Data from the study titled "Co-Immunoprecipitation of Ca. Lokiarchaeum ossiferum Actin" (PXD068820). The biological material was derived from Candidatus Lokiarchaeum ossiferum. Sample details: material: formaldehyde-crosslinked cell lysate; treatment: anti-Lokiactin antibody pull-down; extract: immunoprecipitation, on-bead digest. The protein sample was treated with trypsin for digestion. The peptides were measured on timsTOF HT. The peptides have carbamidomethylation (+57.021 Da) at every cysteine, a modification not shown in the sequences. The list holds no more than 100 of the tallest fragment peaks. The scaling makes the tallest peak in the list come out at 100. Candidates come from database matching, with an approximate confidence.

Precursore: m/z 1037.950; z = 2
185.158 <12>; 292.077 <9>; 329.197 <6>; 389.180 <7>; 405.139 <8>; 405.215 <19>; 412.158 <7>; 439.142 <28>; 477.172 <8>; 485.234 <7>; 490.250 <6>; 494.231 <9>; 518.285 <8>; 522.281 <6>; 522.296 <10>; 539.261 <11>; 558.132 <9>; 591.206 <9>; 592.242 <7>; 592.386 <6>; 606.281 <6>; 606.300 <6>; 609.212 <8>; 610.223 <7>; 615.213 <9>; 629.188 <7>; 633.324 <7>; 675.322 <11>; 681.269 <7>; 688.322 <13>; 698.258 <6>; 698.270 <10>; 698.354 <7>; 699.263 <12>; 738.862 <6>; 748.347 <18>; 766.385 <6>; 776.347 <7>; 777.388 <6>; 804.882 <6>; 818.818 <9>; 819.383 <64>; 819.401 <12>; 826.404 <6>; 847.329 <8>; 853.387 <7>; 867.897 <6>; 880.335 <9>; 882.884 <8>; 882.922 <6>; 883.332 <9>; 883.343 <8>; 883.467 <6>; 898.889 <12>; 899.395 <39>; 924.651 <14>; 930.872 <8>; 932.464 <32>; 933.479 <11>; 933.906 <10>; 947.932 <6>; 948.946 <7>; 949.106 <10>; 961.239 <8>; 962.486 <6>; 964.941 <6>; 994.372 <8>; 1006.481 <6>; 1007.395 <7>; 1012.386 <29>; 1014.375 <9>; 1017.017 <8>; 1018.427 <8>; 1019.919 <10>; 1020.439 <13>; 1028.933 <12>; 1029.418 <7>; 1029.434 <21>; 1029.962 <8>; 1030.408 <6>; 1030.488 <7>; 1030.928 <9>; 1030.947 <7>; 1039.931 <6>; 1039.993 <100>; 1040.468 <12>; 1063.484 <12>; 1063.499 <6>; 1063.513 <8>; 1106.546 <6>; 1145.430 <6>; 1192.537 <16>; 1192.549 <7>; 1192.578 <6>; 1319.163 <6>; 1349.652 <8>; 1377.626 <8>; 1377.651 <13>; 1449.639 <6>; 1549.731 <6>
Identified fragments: y4 = 405.215; y5 +L = 518.285; y6 +D = 633.324; y7 +D = 748.347; y8 +A = 819.383; y9 +I = 932.464; y10 +M = 1063.513; y11 +E = 1192.549; y13 +GQ = 1377.626; y15 +TA = 1549.731; y17(2+) +CS = 898.889; b3 +FMC = 439.142; b6 +STA = 698.258; b8 +GQ = 883.343; b9 +E = 1012.386; b5-H2O = 609.212; b9-H2O = 994.372; precursor-H2O(2+) = 1028.933; precursor-NH3(2+) = 1029.434
Peptide: FMCSTAGQEMIADDLNSGK
Reliability: 99%
Mods: only the fixed ones
Elemental formula: C84H135N23O32S3
Calculated monoisotopic mass: 2073.8806 Da
Bond coverage: 12 of 18
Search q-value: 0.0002
Precursor neutral mass: 2073.885 Da